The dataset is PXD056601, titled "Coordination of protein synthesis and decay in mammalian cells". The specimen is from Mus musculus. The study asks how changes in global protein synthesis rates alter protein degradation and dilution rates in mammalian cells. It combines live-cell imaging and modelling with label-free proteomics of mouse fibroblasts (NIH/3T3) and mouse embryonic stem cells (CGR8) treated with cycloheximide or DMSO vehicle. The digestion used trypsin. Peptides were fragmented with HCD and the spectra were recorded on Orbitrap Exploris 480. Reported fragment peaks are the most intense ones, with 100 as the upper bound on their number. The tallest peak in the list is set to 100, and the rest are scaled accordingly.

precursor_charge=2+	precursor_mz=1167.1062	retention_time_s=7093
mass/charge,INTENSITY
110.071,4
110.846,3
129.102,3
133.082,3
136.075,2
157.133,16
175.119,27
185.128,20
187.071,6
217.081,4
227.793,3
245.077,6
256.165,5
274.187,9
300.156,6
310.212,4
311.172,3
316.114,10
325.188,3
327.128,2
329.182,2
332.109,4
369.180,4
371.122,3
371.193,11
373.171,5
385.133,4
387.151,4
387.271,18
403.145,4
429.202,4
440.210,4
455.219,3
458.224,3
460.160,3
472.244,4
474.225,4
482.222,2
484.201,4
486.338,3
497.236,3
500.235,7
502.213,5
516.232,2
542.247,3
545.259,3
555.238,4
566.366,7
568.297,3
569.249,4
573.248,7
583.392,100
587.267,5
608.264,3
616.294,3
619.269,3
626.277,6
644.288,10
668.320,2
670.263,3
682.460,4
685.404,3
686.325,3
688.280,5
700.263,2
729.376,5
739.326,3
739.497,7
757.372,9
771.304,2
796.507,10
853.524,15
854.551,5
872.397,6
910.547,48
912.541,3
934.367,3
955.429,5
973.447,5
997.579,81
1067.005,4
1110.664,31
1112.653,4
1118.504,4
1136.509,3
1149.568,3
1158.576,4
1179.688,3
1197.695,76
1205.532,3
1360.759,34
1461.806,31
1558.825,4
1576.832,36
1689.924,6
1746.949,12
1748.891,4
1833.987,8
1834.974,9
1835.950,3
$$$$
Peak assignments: 136.08: Y immonium, 157.13: a2, 175.12: y1, 185.13: b2, 187.07: int. AD, 217.08: int. ES, 245.08: int. DE, 256.17: b3, 274.19: y2, 300.16: int. LAD, 310.21: int. PVL, 311.17: int. GGVP, 316.11: int. ADE, 332.11: int. DES, 371.19: b4, 373.17: int. SGLD, 387.27: y3, 403.15: int. ADES, 482.22: b5-H2O, 486.34: y4, 500.24: b5, 566.37: y5-NH3, 583.39: y5, 587.27: b6, 616.29: a7, 626.28: b7-H2O, 644.29: b7, 682.46: y6, 729.38: a8, 757.37: b8, 796.51: y8, 853.52: y9, 872.40: b9, 910.55: y10, 955.43: b10-H2O, 973.45: b10, 997.58: y11, 1110.66: y12, 1118.50: b11-H2O, 1136.51: b11, 1179.69: y13-H2O, 1197.70: y13, 1205.53: b12-H2O, 1360.76: y14, 1461.81: y15, 1558.83: y16-H2O, 1576.83: y16, 1689.92: y17, 1746.95: y18
Candidate peptides:
1. ALADESGLDTYSLSGGGGVPVLVR, 99%
Elemental formula: C101H165N27O36 | Calculated monoisotopic mass: 2332.1911 Da | Precursor error: +2.9 ppm | Intensity explained: 80% | Cleavages seen: 21 of 23 | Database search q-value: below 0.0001 | Protein: Alpha-N-acetylglucosaminidase (Naglu, O88325) | Protein positions: 53-76